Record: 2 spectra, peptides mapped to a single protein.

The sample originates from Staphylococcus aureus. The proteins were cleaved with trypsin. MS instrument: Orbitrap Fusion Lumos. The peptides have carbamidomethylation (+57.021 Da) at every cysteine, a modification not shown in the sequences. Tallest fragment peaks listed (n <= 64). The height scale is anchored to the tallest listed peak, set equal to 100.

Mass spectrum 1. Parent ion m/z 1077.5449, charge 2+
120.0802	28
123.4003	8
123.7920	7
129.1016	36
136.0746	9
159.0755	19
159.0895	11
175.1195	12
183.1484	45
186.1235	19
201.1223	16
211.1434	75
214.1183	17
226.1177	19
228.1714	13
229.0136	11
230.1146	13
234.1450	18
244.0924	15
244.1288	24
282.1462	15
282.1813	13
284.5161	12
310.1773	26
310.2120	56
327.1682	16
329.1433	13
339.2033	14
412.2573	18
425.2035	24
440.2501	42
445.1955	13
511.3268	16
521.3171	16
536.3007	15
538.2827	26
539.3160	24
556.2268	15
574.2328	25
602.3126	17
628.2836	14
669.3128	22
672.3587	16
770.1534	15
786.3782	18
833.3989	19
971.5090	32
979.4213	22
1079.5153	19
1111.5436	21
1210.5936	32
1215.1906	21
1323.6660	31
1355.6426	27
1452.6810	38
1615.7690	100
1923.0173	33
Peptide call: TGAPLVYELTDDLEVIDKY (confidence 99%)
Fragment annotation:
m/z 310.1773: y2
m/z 425.2035: y3
m/z 538.2827: y4
m/z 1210.5936: y10
m/z 1323.6660: y11
m/z 1615.7690: y13
m/z 159.0755: b2
m/z 230.1146: b3
m/z 327.1682: b4
m/z 440.2501: b5
m/z 539.3160: b6
m/z 521.3171: b6-H2O
m/z 412.2573: a5
m/z 511.3268: a6
m/z 226.1177: int GAP
m/z 282.1813: int APL
m/z 310.2120: int PLV
m/z 339.2033: int GAPL
m/z 445.1955: int LTDD
m/z 136.0746: immonium Y

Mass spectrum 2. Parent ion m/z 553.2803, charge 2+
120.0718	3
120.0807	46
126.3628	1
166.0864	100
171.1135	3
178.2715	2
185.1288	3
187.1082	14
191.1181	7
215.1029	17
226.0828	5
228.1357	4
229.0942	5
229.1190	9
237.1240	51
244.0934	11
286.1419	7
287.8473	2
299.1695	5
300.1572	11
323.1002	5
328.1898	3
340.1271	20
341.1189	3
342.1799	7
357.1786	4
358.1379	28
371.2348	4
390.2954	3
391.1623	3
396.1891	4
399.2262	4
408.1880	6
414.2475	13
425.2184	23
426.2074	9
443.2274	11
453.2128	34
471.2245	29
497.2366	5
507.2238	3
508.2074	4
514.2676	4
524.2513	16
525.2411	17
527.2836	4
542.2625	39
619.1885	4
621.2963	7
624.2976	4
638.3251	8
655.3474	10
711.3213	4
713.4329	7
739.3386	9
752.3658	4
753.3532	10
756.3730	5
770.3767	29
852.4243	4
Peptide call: ENNIAIDVAF (confidence 99%)
Fragment annotation:
m/z 166.0864: y1
m/z 237.1240: y2
m/z 244.0934: b2
m/z 358.1379: b3
m/z 471.2245: b4
m/z 542.2625: b5
m/z 655.3474: b6
m/z 770.3767: b7
m/z 226.0828: b2-H2O
m/z 340.1271: b3-H2O
m/z 453.2128: b4-H2O
m/z 524.2513: b5-H2O
m/z 525.2411: b5-NH3
m/z 638.3251: b6-NH3
m/z 752.3658: b7-H2O
m/z 753.3532: b7-NH3
m/z 852.4243: b8-NH3
m/z 443.2274: a4
m/z 514.2676: a5
m/z 171.1135: int VA
m/z 185.1288: int IA
m/z 187.1082: int DV-CO
m/z 215.1029: int DV
m/z 228.1357: int NI
m/z 229.0942: int NN
m/z 229.1190: int ID
m/z 286.1419: int DVA
m/z 300.1572: int AID
m/z 328.1898: int IDV
m/z 342.1799: int NNI
m/z 399.2262: int AIDV
m/z 120.0807: immonium F

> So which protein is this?
2,3-bisphosphoglycerate-dependent phosphoglycerate mutase (gpmA, P65708).

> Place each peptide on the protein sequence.
ENNIAIDVAF (45-54), TGAPLVYELTDDLEVIDKY (208-226).

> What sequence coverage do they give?
13% of the protein: 29 of 228 residues.